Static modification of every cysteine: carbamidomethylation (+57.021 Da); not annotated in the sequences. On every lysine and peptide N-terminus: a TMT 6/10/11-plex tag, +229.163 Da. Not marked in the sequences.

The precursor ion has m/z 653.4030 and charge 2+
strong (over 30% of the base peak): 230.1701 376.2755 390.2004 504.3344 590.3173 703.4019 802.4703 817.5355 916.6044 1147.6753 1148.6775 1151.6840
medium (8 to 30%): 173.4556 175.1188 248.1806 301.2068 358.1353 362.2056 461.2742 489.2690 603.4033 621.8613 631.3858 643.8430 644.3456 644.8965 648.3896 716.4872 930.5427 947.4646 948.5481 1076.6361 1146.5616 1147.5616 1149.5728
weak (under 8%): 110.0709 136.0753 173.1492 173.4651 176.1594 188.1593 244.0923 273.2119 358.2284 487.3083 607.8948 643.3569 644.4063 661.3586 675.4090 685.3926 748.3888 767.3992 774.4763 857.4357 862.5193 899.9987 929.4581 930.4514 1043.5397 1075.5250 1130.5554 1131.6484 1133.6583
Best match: CVTLVQK
Reliability: 0.99
Modified residues: only the fixed ones | Molecular formula: C52[13C]8H106N12[15N]2O15S | Error: +1.7 ppm | Matched intensity: 47% | From protein: Transportin-2 (TNPO2, O14787) | Protein's organism: Homo sapiens | Observed mass: 1304.791 Da | Stretches of unproven order: none
Assignments:
m/z 230.1701: tag ion
m/z 504.3344: y2
m/z 802.4703: b5
m/z 390.2004: b1
m/z 703.4019: b4
m/z 817.5355: y5
m/z 376.2755: y1
m/z 916.6044: y6
m/z 590.3173: b3
m/z 603.4033: y3
m/z 489.2690: b2
m/z 716.4872: y4
m/z 461.2742: a2
m/z 362.2056: a1
m/z 675.4090: a4
m/z 685.3926: b4-H2O
m/z 774.4763: a5
m/z 487.3083: y2-NH3

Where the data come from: Sample origin: Homo sapiens. Sample conditions: material: sperm from semen; clinical group: normal. enzyme=trypsin. The instrument was Orbitrap Fusion, and the fragmentation method was HCD.